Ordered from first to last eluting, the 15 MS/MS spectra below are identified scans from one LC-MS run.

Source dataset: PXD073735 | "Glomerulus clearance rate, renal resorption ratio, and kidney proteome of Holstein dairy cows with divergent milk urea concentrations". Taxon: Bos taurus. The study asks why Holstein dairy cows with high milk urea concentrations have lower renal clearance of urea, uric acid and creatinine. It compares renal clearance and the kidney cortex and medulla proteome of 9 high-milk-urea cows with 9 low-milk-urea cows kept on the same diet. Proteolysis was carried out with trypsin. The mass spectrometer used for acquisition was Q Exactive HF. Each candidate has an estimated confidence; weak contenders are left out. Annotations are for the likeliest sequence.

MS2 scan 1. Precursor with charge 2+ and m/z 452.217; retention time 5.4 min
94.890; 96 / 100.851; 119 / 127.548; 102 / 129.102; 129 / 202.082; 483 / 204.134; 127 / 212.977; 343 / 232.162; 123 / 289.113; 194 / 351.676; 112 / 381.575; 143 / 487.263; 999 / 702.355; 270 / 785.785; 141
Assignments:
| m/z | ion |
|---|---|
| 487.263 | y5 |
| 702.355 | y7 |
| 351.676 | y7(2+) |
| 202.082 | b2 |
| 289.113 | b3 |
Call: SNSQPSAGR
Match probability: 0.90

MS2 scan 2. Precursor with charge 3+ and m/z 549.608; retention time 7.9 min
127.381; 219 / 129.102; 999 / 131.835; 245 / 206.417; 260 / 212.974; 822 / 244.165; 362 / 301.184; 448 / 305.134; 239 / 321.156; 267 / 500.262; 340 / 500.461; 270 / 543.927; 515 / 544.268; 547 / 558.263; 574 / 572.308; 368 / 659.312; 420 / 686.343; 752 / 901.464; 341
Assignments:
| m/z | ion |
|---|---|
| 244.165 | y2 |
| 301.184 | y3 |
| 572.308 | y6 |
| 686.343 | y7 |
| 901.464 | y9 |
| 558.263 | b5 |
| 659.312 | b6 |
| 129.102 | y1-H2O |
| 321.156 | b6-H2O(2+) |
| 543.927 | parent-NH3(3+) |
Call: RADTNTSSKNEAAGPK
Match probability: 0.90

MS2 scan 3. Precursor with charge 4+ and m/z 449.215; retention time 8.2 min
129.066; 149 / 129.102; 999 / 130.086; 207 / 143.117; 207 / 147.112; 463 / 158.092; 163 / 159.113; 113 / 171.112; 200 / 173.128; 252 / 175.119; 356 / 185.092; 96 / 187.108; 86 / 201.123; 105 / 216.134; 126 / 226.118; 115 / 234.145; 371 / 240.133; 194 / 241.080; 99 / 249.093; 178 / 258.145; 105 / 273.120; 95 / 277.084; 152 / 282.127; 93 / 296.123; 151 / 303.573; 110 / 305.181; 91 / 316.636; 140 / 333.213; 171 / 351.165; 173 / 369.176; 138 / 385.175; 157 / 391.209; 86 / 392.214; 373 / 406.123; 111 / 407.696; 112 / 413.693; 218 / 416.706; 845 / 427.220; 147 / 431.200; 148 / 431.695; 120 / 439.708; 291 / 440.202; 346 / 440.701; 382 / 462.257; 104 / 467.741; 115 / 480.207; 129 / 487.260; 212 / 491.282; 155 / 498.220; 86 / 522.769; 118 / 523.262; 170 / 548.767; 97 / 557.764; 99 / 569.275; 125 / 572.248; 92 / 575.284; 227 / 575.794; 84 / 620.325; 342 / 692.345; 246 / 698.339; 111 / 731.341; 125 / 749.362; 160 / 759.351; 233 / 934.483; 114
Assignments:
| m/z | ion |
|---|---|
| 147.112 | y1 |
| 234.145 | y2 |
| 333.213 | y3 |
| 462.257 | y4 |
| 692.345 | y6 |
| 934.483 | y8 |
| 467.741 | y8(2+) |
| 258.145 | b2 |
| 129.102 | y1-H2O |
| 130.086 | y1-NH3 |
| 216.134 | y2-H2O |
| 522.769 | y9-H2O(2+) |
| 523.262 | y9-NH3(2+) |
| 240.133 | b2-H2O |
| 369.176 | b3-H2O |
| 185.092 | b3-H2O(2+) |
| 498.220 | b4-H2O |
Call: EKEEESQNKTEEVSK
Match probability: 0.99

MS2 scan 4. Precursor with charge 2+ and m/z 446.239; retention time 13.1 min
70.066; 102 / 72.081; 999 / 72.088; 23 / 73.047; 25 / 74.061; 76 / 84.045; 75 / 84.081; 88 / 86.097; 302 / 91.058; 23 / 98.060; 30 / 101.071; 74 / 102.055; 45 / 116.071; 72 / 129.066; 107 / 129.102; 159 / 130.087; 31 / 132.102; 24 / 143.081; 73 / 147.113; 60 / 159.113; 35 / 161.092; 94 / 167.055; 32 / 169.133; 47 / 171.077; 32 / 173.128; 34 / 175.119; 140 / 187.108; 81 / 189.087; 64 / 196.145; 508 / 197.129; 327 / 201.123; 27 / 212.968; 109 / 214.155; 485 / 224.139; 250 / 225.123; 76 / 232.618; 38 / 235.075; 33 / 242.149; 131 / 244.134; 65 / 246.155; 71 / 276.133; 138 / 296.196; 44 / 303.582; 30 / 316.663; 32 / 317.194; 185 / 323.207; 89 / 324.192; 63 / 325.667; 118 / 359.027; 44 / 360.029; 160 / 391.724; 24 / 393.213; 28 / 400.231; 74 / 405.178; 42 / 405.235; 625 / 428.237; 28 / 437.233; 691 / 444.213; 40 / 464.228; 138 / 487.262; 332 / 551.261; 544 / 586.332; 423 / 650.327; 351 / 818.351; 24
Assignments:
| m/z | ion |
|---|---|
| 175.119 | y1 |
| 246.155 | y2 |
| 317.194 | y3 |
| 464.228 | y4 |
| 232.618 | y4(2+) |
| 551.261 | y5 |
| 276.133 | y5(2+) |
| 650.327 | y6 |
| 325.667 | y6(2+) |
| 242.149 | b2 |
| 400.231 | y4-CH4SO |
| 487.262 | y5-CH4SO |
| 244.134 | y5-CH4SO(2+) |
| 586.332 | y6-CH4SO |
| 316.663 | y6-H2O(2+) |
| 224.139 | b2-H2O |
| 225.123 | b2-NH3 |
| 323.207 | b3-H2O |
| 324.192 | b3-NH3 |
| 101.071 | a1 |
| 214.155 | a2 |
| 437.233 | parent-H2O(2+) |
| 143.081 | AA internal |
| 159.113 | VS-CO internal |
| 187.108 | VS internal |
| 235.075 | SM[Oxidation] internal |
| 405.178 | VSM[Oxidation]A internal |
| 72.081 | immonium V |
| 84.045 | immonium Q-NH3 |
| 86.097 | immonium L/I |
Call: QIVSM[Oxidation]AAR
Match probability: 0.99

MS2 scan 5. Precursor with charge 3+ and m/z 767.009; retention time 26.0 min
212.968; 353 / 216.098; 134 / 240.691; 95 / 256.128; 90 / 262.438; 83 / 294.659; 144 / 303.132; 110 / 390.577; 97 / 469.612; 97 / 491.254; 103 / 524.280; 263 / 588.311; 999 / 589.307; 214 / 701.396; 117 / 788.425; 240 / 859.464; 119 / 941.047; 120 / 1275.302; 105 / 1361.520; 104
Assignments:
| m/z | ion |
|---|---|
| 491.254 | y5 |
| 588.311 | y6 |
| 294.659 | y6(2+) |
| 701.396 | y7 |
| 788.425 | y8 |
| 859.464 | y9 |
| 216.098 | b2 |
| 303.132 | b3 |
| 256.128 | SPA internal |
Call: SQSPAASDC[Propionamide]SSSSSSASLPASTGR
Match probability: 0.90

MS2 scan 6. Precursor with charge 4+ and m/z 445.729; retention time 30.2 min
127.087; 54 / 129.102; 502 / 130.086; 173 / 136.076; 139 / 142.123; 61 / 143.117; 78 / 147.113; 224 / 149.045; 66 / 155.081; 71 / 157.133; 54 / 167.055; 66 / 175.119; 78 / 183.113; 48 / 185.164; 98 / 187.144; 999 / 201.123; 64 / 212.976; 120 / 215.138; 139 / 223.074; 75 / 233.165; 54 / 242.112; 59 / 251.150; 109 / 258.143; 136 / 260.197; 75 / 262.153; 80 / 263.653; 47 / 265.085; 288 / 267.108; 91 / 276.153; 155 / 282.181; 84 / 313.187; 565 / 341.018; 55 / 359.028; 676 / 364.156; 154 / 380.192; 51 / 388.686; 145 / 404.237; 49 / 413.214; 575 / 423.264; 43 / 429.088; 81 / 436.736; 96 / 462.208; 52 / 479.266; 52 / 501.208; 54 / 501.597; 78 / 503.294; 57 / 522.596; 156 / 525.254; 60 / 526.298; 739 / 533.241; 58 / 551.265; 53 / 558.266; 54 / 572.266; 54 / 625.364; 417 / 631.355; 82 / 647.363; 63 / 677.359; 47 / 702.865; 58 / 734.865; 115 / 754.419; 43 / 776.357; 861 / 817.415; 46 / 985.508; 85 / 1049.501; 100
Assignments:
| m/z | ion |
|---|---|
| 147.113 | y1 |
| 260.197 | y2 |
| 423.264 | y3 |
| 647.363 | y5 |
| 1049.501 | y9 |
| 525.254 | y9(2+) |
| 734.865 | y13(2+) |
| 522.596 | y14(3+) |
| 215.138 | b2 |
| 817.415 | b15(2+) |
| 129.102 | y1-H2O |
| 130.086 | y1-NH3 |
| 388.686 | y6-H2O(2+) |
| 985.508 | y9-CH4SO |
| 702.865 | y13-CH4SO(2+) |
| 187.144 | a2 |
| 242.112 | PGS internal |
| 136.076 | immonium Y |
Call: TIPGSFKPASM[Oxidation]SHYLK
Match probability: 0.90

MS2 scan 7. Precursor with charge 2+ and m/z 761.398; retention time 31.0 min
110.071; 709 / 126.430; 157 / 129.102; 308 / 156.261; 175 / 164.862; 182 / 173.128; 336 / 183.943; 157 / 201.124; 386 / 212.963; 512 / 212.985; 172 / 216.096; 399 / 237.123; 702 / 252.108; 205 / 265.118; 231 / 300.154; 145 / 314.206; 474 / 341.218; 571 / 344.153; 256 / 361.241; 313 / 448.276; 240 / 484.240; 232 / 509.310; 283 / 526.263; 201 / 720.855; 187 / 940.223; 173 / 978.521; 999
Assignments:
| m/z | ion |
|---|---|
| 341.218 | y3 |
| 509.310 | y5 |
| 978.521 | y10 |
| 201.124 | b2 |
| 129.102 | y1-H2O |
| 526.263 | b5-H2O |
| 173.128 | a2 |
Call: SLSQQPGSEVPAPPK
Match probability: 0.90

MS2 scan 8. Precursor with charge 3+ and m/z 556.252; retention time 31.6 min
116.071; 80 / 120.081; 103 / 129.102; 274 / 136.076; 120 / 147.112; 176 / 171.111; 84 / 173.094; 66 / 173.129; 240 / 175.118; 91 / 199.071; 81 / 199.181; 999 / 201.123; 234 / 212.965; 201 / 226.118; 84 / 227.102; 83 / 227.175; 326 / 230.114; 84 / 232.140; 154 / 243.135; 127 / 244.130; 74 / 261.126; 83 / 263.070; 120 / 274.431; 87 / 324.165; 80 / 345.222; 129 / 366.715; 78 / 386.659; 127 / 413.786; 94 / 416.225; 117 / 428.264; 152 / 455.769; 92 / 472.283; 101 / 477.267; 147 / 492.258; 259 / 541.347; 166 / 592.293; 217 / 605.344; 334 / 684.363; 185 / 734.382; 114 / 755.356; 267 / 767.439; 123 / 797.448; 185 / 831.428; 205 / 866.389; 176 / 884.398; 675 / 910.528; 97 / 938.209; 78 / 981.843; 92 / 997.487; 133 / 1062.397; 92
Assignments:
| m/z | ion |
|---|---|
| 175.118 | y1 |
| 232.140 | y2 |
| 345.222 | y3 |
| 492.258 | y4 |
| 605.344 | y5 |
| 734.382 | y6 |
| 831.428 | y7 |
| 416.225 | y7(2+) |
| 263.070 | b2 |
| 1062.397 | b9 |
| 541.347 | y5-CH4SO |
| 767.439 | y7-CH4SO |
| 199.071 | b2-CH4SO |
Call: M[Oxidation]DTNKDDPELM[Oxidation]LGR
Match probability: 0.99
Looks chimeric with: LLEYDTQTK (2+, m/z 555.79): y1 147.112, b2 227.175, y4 477.267, y5 592.293, y6 755.356, y7 884.398, y8 997.487

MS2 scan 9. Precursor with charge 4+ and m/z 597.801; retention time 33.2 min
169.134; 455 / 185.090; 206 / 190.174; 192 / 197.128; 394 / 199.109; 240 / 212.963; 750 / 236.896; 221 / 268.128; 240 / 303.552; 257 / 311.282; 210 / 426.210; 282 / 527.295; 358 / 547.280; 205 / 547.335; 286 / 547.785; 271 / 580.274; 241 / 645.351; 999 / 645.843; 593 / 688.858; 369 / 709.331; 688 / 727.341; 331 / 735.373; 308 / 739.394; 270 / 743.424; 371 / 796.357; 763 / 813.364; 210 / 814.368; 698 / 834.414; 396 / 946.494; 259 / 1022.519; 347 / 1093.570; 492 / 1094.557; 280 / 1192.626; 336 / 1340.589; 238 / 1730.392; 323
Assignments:
| m/z | ion |
|---|---|
| 547.335 | y4 |
| 1022.519 | y9 |
| 1093.570 | y10 |
| 547.280 | y10(2+) |
| 1192.626 | y11 |
| 645.351 | y12(2+) |
| 688.858 | y13(2+) |
| 739.394 | y14(2+) |
| 727.341 | b7 |
| 814.368 | b8 |
| 426.210 | b4-H2O |
| 709.331 | b7-H2O |
| 796.357 | b8-H2O |
| 169.134 | PV-CO internal |
| 185.090 | SP internal |
| 197.128 | PV internal |
| 199.109 | PT internal |
| 547.785 | y10(2+) isotope |
Call: ESARPADSPTSPVASETASPFRK
Match probability: 0.90

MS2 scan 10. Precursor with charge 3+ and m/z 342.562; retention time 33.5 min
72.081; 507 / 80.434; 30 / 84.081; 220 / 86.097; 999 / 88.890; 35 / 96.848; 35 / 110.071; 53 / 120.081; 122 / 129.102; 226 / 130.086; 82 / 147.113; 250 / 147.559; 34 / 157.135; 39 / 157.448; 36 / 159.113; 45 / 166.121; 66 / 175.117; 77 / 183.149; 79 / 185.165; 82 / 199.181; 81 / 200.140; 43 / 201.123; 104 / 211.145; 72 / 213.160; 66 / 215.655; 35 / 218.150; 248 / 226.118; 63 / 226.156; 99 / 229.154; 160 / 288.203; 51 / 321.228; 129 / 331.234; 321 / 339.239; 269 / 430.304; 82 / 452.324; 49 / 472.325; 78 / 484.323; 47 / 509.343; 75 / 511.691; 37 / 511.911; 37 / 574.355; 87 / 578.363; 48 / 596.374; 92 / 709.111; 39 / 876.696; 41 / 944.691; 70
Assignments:
| m/z | ion |
|---|---|
| 147.113 | y1 |
| 218.150 | y2 |
| 331.234 | y3 |
| 166.121 | y3(2+) |
| 430.304 | y4 |
| 215.655 | y4(2+) |
| 574.355 | y6 |
| 226.156 | b2 |
| 339.239 | b3 |
| 452.324 | b4 |
| 509.343 | b5 |
| 596.374 | b6 |
| 129.102 | y1-H2O |
| 130.086 | y1-NH3 |
| 200.140 | y2-H2O |
| 201.123 | y2-NH3 |
| 321.228 | b3-H2O |
| 578.363 | b6-H2O |
| 183.149 | PL-CO internal |
| 185.165 | VL-CO internal |
| 211.145 | PL internal |
| 213.160 | VL internal |
| 72.081 | immonium V |
| 84.081 | immonium K-NH3 |
| 86.097 | immonium L/I |
Call: KPLIGSVLAK
Match probability: 0.99

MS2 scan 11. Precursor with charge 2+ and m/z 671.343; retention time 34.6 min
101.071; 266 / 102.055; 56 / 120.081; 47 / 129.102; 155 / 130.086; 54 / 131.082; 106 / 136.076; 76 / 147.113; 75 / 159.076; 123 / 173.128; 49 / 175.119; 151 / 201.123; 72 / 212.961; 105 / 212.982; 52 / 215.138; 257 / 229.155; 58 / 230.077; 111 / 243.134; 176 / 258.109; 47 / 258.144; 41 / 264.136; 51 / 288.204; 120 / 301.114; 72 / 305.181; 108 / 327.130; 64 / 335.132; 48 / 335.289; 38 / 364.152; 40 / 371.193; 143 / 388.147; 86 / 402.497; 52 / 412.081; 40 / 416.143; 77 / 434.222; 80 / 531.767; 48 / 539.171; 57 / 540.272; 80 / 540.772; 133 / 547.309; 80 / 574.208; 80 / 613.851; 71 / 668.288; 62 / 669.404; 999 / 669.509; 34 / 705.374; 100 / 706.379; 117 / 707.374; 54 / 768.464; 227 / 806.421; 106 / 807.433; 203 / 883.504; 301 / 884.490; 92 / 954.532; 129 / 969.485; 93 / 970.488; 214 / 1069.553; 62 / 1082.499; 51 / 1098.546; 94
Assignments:
| m/z | ion |
|---|---|
| 175.119 | y1 |
| 288.204 | y2 |
| 669.404 | y6 |
| 768.464 | y7 |
| 883.504 | y8 |
| 954.532 | y9 |
| 1069.553 | y10 |
| 159.076 | b2 |
| 388.147 | b4 |
| 574.208 | b6 |
| 131.082 | a2 |
| 301.114 | AND internal |
| 416.143 | NDAD internal |
| 101.071 | immonium Q |
Call: SANDADVPQGVIR
Match probability: 0.99
Looks chimeric with: LEQYTSAIEGTK (2+, m/z 670.34): y1 147.113, b2 243.134, y3 305.181, b3 371.193, y4 434.222, y5 547.309, y7 705.374, y8 806.421, y9 969.485

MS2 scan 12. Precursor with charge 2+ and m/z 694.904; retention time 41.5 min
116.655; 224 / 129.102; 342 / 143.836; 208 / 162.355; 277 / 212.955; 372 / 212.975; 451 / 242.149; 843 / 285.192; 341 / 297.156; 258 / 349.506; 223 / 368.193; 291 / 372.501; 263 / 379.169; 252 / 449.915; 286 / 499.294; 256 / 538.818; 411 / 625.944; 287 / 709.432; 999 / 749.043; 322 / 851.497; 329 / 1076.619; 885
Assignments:
| m/z | ion |
|---|---|
| 499.294 | y4 |
| 709.432 | y6 |
| 851.497 | y8 |
| 1076.619 | y11 |
| 538.818 | y11(2+) |
| 242.149 | b3 |
| 297.156 | AGAP internal |
| 368.193 | PGAAA internal |
Call: LAGAPGAAAPLPVQR
Match probability: 0.90

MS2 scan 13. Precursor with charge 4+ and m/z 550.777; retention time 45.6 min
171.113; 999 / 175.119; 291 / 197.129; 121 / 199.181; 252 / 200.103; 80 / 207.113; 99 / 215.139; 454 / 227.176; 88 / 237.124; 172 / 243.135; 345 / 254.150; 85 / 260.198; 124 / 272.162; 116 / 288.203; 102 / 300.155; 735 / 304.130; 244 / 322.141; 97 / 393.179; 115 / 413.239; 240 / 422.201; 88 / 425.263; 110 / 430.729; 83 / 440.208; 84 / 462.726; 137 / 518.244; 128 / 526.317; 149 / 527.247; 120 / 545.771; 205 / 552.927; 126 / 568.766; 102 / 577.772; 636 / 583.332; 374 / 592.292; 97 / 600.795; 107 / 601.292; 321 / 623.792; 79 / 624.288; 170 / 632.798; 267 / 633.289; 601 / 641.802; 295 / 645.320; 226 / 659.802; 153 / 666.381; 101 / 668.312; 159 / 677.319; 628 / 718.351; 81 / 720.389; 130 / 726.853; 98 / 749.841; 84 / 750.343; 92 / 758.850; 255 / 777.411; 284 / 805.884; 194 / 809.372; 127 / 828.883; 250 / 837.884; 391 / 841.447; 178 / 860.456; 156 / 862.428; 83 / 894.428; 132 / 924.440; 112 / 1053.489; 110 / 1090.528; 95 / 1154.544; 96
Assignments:
| m/z | ion |
|---|---|
| 175.119 | y1 |
| 288.203 | y2 |
| 425.263 | y3 |
| 583.332 | y5 |
| 720.389 | y6 |
| 777.411 | y7 |
| 924.440 | y8 |
| 462.726 | y8(2+) |
| 1053.489 | y9 |
| 527.247 | y9(2+) |
| 1154.544 | y10 |
| 577.772 | y10(2+) |
| 641.802 | y11(2+) |
| 677.319 | y12(2+) |
| 758.850 | y13(2+) |
| 894.428 | y16(2+) |
| 171.113 | b2 |
| 300.155 | b3 |
| 413.239 | b4 |
| 837.884 | b16(2+) |
| 430.729 | y8-CH4SO(2+) |
| 518.244 | y9-H2O(2+) |
| 545.771 | y10-CH4SO(2+) |
| 568.766 | y10-H2O(2+) |
| 632.798 | y11-H2O(2+) |
| 633.289 | y11-NH3(2+) |
| 645.320 | y12-CH4SO(2+) |
| 668.312 | y12-H2O(2+) |
| 726.853 | y13-CH4SO(2+) |
| 749.841 | y13-H2O(2+) |
| 750.343 | y13-NH3(2+) |
| 862.428 | y16-CH4SO(2+) |
| 666.381 | b7-H2O |
| 828.883 | b16-H2O(2+) |
| 272.162 | a3 |
| 199.181 | II-CO internal |
| 200.103 | AQ internal |
| 215.139 | LE-CO internal |
| 227.176 | II internal |
| 243.135 | LE internal |
| 304.130 | GTY-H2O internal |
| 322.141 | GTY internal |
| 393.179 | GTYA internal |
Call: GLEIIGTYAQTEM[Oxidation]GHGTHLR
Match probability: 0.99

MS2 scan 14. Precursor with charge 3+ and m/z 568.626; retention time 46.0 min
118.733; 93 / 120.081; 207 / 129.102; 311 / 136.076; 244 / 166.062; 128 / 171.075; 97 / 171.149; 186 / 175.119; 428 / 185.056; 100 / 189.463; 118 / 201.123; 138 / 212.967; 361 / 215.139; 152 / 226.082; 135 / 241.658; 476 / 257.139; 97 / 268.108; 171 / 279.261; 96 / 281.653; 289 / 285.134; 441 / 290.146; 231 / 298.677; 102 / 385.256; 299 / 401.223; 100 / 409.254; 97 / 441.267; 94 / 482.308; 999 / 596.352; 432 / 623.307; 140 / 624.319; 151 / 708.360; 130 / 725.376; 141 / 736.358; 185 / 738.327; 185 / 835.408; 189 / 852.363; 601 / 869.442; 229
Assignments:
| m/z | ion |
|---|---|
| 175.119 | y1 |
| 385.256 | y3 |
| 482.308 | y4 |
| 241.658 | y4(2+) |
| 596.352 | y5 |
| 298.677 | y5(2+) |
| 869.442 | y8 |
| 736.358 | b6 |
| 708.360 | y6-NH3 |
| 215.139 | TL internal |
| 136.076 | immonium Y |
Call: DDYKTLVGSENPPLR
Match probability: 0.90

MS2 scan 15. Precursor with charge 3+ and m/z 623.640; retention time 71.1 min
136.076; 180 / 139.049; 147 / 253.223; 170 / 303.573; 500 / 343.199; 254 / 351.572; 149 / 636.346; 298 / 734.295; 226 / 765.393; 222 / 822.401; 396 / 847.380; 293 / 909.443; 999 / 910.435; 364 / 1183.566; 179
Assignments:
| m/z | ion |
|---|---|
| 636.346 | y5 |
| 765.393 | y6 |
| 822.401 | y7 |
| 909.443 | y8 |
| 734.295 | b7 |
| 847.380 | b8 |
Call: FDGGEEVLISGEFNSLR
Match probability: 0.90